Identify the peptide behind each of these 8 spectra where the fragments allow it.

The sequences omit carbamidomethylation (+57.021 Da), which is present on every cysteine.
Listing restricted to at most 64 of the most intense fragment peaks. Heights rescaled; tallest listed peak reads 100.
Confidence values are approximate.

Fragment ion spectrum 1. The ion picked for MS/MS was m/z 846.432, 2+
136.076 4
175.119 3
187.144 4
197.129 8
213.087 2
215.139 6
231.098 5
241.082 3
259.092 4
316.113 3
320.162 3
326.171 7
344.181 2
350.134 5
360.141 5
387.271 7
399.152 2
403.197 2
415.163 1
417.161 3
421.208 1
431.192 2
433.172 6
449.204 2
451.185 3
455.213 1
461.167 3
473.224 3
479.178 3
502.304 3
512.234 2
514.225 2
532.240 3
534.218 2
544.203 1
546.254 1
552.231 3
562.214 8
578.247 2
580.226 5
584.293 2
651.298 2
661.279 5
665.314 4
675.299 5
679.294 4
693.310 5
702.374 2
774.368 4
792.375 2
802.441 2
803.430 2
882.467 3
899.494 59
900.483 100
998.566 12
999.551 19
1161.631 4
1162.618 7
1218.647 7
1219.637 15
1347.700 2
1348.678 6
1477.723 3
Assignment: ITEEGYVPTAQ(deam)DVLR [0.99]
Labelled peaks: 175.119 y1, 387.271 y3, 502.304 y4, 702.374 y6, 803.430 y7, 900.483 y8, 999.551 y9, 1162.618 y10, 1219.637 y11, 1348.678 y12, 1477.723 y13, 215.139 b2, 344.181 b3, 473.224 b4, 693.310 b6, 792.375 b7, 882.467 y8-18, 197.129 b2-18, 326.171 b3-18, 455.213 b4-18, 512.234 b5-18, 675.299 b6-18, 774.368 b7-18, 187.144 a2, 665.314 a6, 213.087 int TE-18, 231.098 int TE, 241.082 int EE-18, 259.092 int EE, 316.113 int EEG, 320.162 int GYV, 350.134 int EGY, 360.141 int TEE, 417.161 int TEEG, 449.204 int EGYV, 479.178 int EEGY, 136.076 immonium Y

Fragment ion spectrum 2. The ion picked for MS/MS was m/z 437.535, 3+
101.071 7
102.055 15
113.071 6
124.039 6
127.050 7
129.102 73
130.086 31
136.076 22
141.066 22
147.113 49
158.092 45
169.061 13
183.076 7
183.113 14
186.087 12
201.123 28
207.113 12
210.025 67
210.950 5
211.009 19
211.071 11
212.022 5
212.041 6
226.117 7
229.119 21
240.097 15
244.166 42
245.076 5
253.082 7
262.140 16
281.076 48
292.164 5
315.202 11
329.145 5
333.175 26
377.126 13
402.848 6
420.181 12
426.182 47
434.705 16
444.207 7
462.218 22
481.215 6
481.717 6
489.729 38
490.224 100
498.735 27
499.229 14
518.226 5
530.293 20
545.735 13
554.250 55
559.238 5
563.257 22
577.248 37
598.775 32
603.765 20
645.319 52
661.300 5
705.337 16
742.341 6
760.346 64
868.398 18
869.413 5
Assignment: NAEQYKDQ(deam)ADK [0.99]
Labelled peaks: 147.113 y1, 262.140 y2, 333.175 y3, 462.218 y4, 577.248 y5, 705.337 y6, 868.398 y7, 434.705 y7(2+), 498.735 y8(2+), 563.257 y9(2+), 598.775 y10(2+), 186.087 b2, 129.102 y1-18, 130.086 y1-17, 444.207 y4-18, 559.238 y5-18, 489.729 y8-18(2+), 490.224 y8-17(2+), 554.250 y9-18(2+), 169.061 b2-17, 158.092 a2, 245.076 int DQ(deam), 292.164 int YK, 329.145 int AEQ, 101.071 immonium Q, 102.055 immonium E, 136.076 immonium Y

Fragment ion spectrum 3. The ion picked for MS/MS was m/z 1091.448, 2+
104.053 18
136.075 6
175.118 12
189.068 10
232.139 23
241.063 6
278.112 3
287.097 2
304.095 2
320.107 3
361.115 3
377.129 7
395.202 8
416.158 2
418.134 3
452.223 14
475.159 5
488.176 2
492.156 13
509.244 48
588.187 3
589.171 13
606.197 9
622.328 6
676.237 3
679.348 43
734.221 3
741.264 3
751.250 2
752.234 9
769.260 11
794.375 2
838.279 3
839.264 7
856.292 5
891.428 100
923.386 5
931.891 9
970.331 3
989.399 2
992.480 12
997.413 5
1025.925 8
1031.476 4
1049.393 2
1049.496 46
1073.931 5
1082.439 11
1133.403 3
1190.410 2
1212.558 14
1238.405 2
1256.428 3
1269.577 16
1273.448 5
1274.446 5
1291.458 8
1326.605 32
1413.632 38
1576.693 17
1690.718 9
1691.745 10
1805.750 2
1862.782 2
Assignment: MGMGN(deam)NYSGGYGTPDGLGGYGR [0.98]
Labelled peaks: 175.118 y1, 232.139 y2, 395.202 y3, 452.223 y4, 509.244 y5, 622.328 y6, 679.348 y7, 794.375 y8, 891.428 y9, 992.480 y10, 1049.496 y11, 1212.558 y12, 1269.577 y13, 1326.605 y14, 1413.632 y15, 1576.693 y16, 1805.750 y18, 1862.782 y19, 931.891 y19(2+), 997.413 y20(2+), 1025.925 y21(2+), 189.068 b2, 320.107 b3, 377.129 b4, 492.156 b5, 606.197 b6, 769.260 b7, 856.292 b8, 970.331 b10, 1133.403 b11, 1190.410 b12, 1291.458 b13, 1031.476 y11-18, 923.386 y19-17(2+), 588.187 b6-18, 589.171 b6-17, 751.250 b7-18, 752.234 b7-17, 838.279 b8-18, 839.264 b8-17, 1273.448 b13-18, 1274.446 b13-17, 741.264 a7, 1082.439 prec-18(2+), 278.112 int NY, 287.097 int GN(deam)N, 304.095 int MGN(deam), 361.115 int GMGN(deam), 418.134 int MGN(deam)N, 104.053 immonium M, 136.075 immonium Y

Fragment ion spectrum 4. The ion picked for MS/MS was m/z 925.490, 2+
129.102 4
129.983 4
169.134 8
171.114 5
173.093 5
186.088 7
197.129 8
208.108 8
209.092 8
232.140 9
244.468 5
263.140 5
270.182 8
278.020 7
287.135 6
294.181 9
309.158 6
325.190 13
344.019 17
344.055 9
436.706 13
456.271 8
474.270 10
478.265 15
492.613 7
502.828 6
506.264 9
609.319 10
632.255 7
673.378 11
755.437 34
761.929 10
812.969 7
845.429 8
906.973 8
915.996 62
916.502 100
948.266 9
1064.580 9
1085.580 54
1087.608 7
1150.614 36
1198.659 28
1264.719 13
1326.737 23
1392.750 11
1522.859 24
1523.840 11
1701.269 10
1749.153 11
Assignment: QPTPVQLGCIPAILEGR selected as M+1 [0.80] or Q(deam)PTPVQLGCIPAILEGR [0.10]
Deamidation and a 13C precursor both add about 1 Da.
Labelled peaks (best match): 232.140 y2, 474.270 y4, 755.437 y7, 1085.580 y10, 1198.659 y11, 1326.737 y12, 1522.859 y14, 761.929 y14(2+), 208.108 b2-18, 209.092 b2-17, 309.158 b3-18, 506.264 b5-17, 915.996 prec-18(2+), 916.502 prec-17(2+), 169.134 int PV-28, 171.114 int LG, 197.129 int PV, 325.190 int PVQ

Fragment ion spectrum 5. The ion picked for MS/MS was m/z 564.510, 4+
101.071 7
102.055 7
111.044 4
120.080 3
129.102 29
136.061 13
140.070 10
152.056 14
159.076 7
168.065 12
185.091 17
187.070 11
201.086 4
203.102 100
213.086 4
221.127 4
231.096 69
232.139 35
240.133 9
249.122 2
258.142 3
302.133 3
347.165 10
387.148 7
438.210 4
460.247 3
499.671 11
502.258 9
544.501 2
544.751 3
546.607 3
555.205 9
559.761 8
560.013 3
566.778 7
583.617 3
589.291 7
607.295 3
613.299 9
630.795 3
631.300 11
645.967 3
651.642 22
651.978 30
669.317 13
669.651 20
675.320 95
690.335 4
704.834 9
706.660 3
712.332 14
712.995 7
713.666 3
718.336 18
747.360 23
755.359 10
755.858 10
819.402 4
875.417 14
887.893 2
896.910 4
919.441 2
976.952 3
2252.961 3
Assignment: TEADAEKTFEEKQGTEIDGR selected as M+1 [0.90]
Labelled peaks: 232.139 y2, 347.165 y3, 460.247 y4, 589.291 y5, 690.335 y6, 747.360 y7, 875.417 y8, 438.210 y8(2+), 502.258 y9(2+), 566.778 y10(2+), 631.300 y11(2+), 704.834 y12(2+), 755.359 y13(2+), 819.402 y14(2+), 546.607 y14(3+), 919.441 y16(2+), 613.299 y16(3+), 976.952 y17(2+), 651.642 y17(3+), 675.320 y18(3+), 718.336 y19(3+), 231.096 b2, 302.133 b3, 213.086 b2-18, 203.102 a2, 559.761 prec-18(4+), 560.013 prec-17(4+), 159.076 int GT, 187.070 int AD, 201.086 int EA, 221.127 int TF-28, 240.133 int EK-18, 249.122 int TF, 258.142 int EK, 387.148 int EADA, 101.071 immonium Q, 102.055 immonium E, 120.080 immonium F, 651.978 y17(3+) M+1, 755.858 y13(2+) M+1

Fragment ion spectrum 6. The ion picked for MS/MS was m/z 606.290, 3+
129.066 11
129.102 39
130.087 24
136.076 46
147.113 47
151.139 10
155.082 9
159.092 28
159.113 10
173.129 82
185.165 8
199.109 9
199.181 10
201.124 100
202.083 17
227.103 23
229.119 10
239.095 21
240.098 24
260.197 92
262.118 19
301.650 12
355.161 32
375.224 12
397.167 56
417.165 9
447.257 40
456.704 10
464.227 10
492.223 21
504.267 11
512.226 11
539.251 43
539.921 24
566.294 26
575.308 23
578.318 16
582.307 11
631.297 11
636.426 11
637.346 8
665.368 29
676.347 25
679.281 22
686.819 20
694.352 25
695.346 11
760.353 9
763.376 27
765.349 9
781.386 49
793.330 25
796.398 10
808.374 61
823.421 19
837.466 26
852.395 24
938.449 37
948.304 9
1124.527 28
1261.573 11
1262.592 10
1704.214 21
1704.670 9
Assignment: ISPEQHWDFTAEDLK selected as M+1 [0.90]
Labelled peaks: 147.113 y1, 260.197 y2, 375.224 y3, 504.267 y4, 575.308 y5, 676.347 y6, 823.421 y7, 938.449 y8, 1124.527 y9, 631.297 y10(2+), 808.374 y13(2+), 539.251 y13(3+), 201.124 b2, 129.102 y1-18, 130.087 y1-17, 686.819 y11-17(2+), 173.129 a2, 199.109 int PE-28, 227.103 int PE, 229.119 int DL, 355.161 int PEQ, 417.165 int TAED, 492.223 int PEQH, 793.330 int PEQHWD, 159.092 immonium W

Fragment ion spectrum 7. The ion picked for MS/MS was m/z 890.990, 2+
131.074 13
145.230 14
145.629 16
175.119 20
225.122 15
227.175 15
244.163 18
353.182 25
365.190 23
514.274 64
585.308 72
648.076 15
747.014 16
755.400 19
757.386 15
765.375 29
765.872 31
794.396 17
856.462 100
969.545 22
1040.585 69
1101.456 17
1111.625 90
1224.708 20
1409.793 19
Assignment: ELQGQIAAITGIAPGGQR selected as M+1 [0.90]
Labelled peaks: 175.119 y1, 514.274 y5, 585.308 y6, 856.462 y9, 969.545 y10, 1040.585 y11, 1111.625 y12, 1224.708 y13, 1409.793 y15, 225.122 b2-18, 353.182 b3-18, 794.396 b8-17

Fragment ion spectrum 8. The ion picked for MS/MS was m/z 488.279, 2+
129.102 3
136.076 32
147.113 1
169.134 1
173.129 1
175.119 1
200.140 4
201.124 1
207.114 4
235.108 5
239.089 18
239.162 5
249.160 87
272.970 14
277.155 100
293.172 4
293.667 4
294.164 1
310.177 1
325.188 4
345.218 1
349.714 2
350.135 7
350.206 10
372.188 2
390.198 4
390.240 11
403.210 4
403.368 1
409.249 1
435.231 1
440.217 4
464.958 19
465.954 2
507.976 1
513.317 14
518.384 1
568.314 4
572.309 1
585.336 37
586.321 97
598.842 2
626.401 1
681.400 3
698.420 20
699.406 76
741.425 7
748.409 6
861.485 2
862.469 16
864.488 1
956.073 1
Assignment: LYLPVQN(deam)K [0.55] or LYLPVQ(deam)NK [0.40]
Too few site-determining ions to place the modification firmly.
Labelled peaks (best match): 147.113 y1, 390.198 y3, 586.321 y5, 293.667 y5(2+), 699.406 y6, 350.206 y6(2+), 862.469 y7, 277.155 b2, 390.240 b3, 129.102 y1-18, 372.188 y3-18, 249.160 a2, 325.188 int PVQ, 440.217 int PVQN(deam), 136.076 immonium Y

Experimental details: The sample under study is from Homo sapiens. The protease here was trypsin. Fragmentation was done with HCD.